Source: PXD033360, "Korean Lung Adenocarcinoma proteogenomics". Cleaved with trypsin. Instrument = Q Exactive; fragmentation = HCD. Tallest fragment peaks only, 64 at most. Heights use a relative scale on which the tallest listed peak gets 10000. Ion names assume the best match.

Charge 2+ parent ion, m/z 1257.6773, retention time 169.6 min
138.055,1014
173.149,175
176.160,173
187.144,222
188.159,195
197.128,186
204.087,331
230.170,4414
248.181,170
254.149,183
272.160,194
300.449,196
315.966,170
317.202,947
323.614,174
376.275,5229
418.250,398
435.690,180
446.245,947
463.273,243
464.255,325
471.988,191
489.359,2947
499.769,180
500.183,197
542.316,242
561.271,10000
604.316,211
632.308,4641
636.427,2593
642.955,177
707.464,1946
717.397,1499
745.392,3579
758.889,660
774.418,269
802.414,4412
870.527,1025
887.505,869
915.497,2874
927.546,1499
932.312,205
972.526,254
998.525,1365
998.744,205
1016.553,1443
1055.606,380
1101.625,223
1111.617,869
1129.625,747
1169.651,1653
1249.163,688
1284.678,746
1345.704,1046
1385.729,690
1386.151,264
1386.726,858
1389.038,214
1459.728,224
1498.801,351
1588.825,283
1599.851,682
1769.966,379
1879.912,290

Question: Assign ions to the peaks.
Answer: 376.275 y1 | 489.359 y2 | 636.427 y3 | 707.464 y4 | 870.527 y5 | 927.546 y6 | 1055.606 y8 | 1169.651 y9 | 1284.678 y10 | 1385.729 y11 | 1498.801 y12 | 1599.851 y13 | 1769.966 y15 | 317.202 b1 | 446.245 b2 | 561.271 b3 | 632.308 b4 | 745.392 b5 | 802.414 b6 | 915.497 b7 | 1016.553 b8 | 1129.625 b9 | 1345.704 b11 | 1111.617 b9-H2O | 418.250 a2 | 604.316 a4 | 717.397 a5 | 774.418 a6 | 887.505 a7 | 1249.163 parent-NH3^2 | 254.149 internal GLT-H2O | 272.160 internal GLT | 230.170 intact tag | 1386.726 y11 isotope

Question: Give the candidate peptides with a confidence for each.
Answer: (+229.16)-SEDALGLTITDNGAGYAFIK(+229.16)
ID confidence: 99%

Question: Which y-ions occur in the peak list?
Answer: y1, y2, y3, y4, y5, y6, y8, y9, y10, y11, y12, y13 and y15.

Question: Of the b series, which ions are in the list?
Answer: b1, b2, b3, b4, b5, b6, b7, b8, b9 and b11.

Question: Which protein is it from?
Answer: PDZ domain-containing protein GIPC1 (GIPC1, O14908), residues 139 to 158.

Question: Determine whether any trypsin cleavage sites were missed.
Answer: No site was missed.